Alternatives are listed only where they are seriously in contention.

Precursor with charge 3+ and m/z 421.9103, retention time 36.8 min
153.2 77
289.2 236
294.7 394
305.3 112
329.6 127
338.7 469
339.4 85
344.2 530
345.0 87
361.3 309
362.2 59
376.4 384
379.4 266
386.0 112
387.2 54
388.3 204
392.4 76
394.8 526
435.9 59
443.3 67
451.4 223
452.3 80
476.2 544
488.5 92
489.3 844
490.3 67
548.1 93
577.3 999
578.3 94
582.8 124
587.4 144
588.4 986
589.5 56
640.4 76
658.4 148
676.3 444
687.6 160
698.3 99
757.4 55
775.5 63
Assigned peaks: y(3) 361.3; y(4) 476.2; y(5) 577.3; y(5)++ 289.2; y(6) 676.3; y(6)++ 338.7; y(7) 775.5; y(7)++ 388.3; b(1) 376.4; b(2) 489.3; b(3) 588.4; b(4) 687.6; b(4)++ 344.2; b(5)++ 394.8; y(6)-H2O 658.4; y(7)-H2O 757.4; y(7)-H2O++ 379.4; y(8)-H2O++ 435.9; b(5)-H2O++ 386.0; b(6)-H2O++ 443.3; y(3) isotope 362.2; b(2) isotope 490.3; y(5) isotope 578.3; b(3) isotope 589.5
First choice: [iTRAQ8plex]-AIVVTDGER
Assignment confidence: high
Chemical formula: C47[13C]7H94N15[15N]O18; Precursor mass error: -3.7 ppm; Backbone bonds with an ion: 6 of 8; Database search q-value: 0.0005; Protein: NADP-dependent malic enzyme (Me1, P13697); Observed mass: 1262.709 Da; Order taken from the database: G7-R9

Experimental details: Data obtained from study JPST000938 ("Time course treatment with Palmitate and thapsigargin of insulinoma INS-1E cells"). The biological source of the sample is Rattus rattus. Experimental condition: material: INS-1E insulinoma cells; strain: INS-1E. Digestion enzyme: trypsin. Acquisition details: instrument LTQ Orbitrap Velos, fragmentation CID. Low-resolution MS/MS; allow 0.5 m/z on fragment masses.